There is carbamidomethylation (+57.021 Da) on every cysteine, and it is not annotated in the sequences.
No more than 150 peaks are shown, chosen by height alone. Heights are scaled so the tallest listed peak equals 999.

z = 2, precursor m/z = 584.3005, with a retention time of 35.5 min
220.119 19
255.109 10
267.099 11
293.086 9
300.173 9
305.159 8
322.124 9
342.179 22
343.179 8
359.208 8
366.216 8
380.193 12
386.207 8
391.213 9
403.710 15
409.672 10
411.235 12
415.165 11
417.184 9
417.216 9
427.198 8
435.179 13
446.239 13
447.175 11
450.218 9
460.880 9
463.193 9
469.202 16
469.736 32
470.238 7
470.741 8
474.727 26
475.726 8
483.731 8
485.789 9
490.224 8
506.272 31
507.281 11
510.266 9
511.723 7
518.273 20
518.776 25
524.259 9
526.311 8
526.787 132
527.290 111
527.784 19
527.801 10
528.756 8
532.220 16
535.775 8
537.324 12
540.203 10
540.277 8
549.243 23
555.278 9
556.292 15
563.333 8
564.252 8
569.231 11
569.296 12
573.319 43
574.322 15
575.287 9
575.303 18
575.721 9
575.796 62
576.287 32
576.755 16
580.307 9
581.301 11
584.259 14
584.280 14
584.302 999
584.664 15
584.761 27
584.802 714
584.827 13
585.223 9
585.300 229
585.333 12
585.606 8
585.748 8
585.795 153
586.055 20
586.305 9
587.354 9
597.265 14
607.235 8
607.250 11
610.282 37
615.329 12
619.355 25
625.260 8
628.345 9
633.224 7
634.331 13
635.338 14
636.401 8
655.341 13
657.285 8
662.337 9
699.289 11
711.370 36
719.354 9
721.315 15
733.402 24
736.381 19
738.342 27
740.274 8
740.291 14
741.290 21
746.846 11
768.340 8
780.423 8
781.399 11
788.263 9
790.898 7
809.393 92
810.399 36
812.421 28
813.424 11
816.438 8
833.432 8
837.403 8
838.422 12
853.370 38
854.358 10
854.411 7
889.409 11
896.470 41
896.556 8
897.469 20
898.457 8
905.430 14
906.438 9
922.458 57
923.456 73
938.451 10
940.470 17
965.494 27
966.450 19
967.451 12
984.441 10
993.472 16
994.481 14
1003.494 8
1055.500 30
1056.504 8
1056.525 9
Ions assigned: y3 +PSR (359.208), y4 +F (506.272), y5 +I (619.355), y6 +N (733.402), y7 +Y (896.470), y8^2 +R (526.787), b4 (549.243), b5 +I (662.337), b6 +F (809.393), b8 +PS (993.472), y3-NH3 (342.179), y8-NH3^2 (518.273), b2-NH3 (255.109), b3-H2O (417.184), b4-NH3 (532.220), b7-NH3 (889.409), a5 (634.331), a6 (781.399), precursor-H2O^2 (575.287), precursor-NH3^2 (575.796), precursor^2 (584.302), y3-NH3 isotope (343.179), y4 isotope (507.281), y8-NH3^2 isotope (518.776), y8^2 isotope (527.290), precursor^2 isotope (584.802), precursor^2 2nd isotope (585.300), b6 isotope (810.399), y7 isotope (897.469), b8 isotope (994.481)
Putative peptide: DRYNIFPSR - 99%
Calculated mass: 1166.5833 Da | Matched intensity: 61% | Observed mass: 1166.586 Da | Stretches of unproven order: P7-S8

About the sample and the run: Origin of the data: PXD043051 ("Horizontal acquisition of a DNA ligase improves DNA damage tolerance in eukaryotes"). The sample comes from Adineta vaga. Sample details: material: whole animal soluble protein extract. Proteins were digested with trypsin. Instrument for these spectra: timsTOF Pro.